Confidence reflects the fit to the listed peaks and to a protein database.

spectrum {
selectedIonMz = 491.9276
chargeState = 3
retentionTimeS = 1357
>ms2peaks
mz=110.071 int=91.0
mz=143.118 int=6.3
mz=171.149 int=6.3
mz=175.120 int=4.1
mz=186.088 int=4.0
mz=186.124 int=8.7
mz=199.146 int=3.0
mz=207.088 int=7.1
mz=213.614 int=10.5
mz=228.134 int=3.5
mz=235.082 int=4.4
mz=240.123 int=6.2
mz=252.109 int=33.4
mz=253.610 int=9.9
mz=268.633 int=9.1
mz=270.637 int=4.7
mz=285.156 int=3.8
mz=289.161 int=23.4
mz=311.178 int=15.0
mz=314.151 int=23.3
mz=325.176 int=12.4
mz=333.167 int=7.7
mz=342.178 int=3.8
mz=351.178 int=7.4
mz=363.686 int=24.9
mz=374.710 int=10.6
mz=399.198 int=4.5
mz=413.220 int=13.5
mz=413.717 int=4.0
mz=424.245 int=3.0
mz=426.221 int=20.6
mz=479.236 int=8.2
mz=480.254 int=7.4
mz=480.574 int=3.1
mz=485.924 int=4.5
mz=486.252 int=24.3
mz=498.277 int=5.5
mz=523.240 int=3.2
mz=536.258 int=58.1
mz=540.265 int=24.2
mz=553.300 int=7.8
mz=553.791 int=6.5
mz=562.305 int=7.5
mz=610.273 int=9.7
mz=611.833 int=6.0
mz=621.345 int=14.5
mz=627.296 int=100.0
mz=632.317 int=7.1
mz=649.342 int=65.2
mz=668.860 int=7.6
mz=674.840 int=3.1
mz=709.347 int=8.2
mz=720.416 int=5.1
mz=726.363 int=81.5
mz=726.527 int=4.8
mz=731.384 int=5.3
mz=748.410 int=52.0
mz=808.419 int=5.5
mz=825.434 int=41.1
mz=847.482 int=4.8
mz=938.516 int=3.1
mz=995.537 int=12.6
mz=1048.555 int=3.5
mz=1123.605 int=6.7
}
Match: HNVQGIVVSNHGGR, probability 0.99
Calculated mass: 1472.7597 Da
Mass error: +0.9 ppm
Backbone bonds with an ion: 12 of 13
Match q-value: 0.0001
Protein's organism: Rattus norvegicus
Order taken from the database: none
Assignments: 627.296 -> y6, 110.071 -> imm. H, 726.363 -> y7, 649.342 -> b6, 536.258 -> b5, 748.410 -> b7, 825.434 -> y8, 252.109 -> b2, 363.686 -> y7²⁺, 486.252 -> prec-NH3³⁺, 540.265 -> y5, 289.161 -> y3, 314.151 -> y6²⁺, 426.221 -> y4, 621.345 -> a6, 413.220 -> y8²⁺, 995.537 -> y10, 325.176 -> b6²⁺, 374.710 -> b7²⁺, 213.614 -> y4²⁺, 610.273 -> y6-NH3, 268.633 -> b5²⁺, 479.236 -> b4, 709.347 -> y7-NH3, 553.300 -> y11-H2O²⁺, 333.167 -> b3-H2O, 668.860 -> y13²⁺, 562.305 -> y11²⁺, 351.178 -> b3, 632.317 -> b6-NH3, 1123.605 -> y11, 553.791 -> y11-NH3²⁺, 171.149 -> internal VV-CO, 240.123 -> b4²⁺, 611.833 -> y12²⁺, 498.277 -> y10²⁺, 808.419 -> y8-NH3, 731.384 -> b7-NH3, 720.416 -> a7, 847.482 -> b8, 270.637 -> y5²⁺, 485.924 -> prec-H2O³⁺, 399.198 -> internal NVQG, 235.082 -> b2-NH3, 175.120 -> y1, 186.088 -> internal QG, 342.178 -> internal NVQ, 285.156 -> internal VQG, 228.134 -> internal VQ, 1048.555 -> b10, 523.240 -> y5-NH3, 938.516 -> y9, 424.245 -> b8²⁺, 199.146 -> internal VV

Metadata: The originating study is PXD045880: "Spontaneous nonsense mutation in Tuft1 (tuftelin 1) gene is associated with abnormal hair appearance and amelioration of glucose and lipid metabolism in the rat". organism=Rattus norvegicus. Sample conditions: strain: BXH6 recombinant inbred; material: liver; genotype: Tuft1 nonsense mutant. Proteolysis: trypsin. Fragmentation was carried out by HCD, with Orbitrap Exploris 480 as the instrument.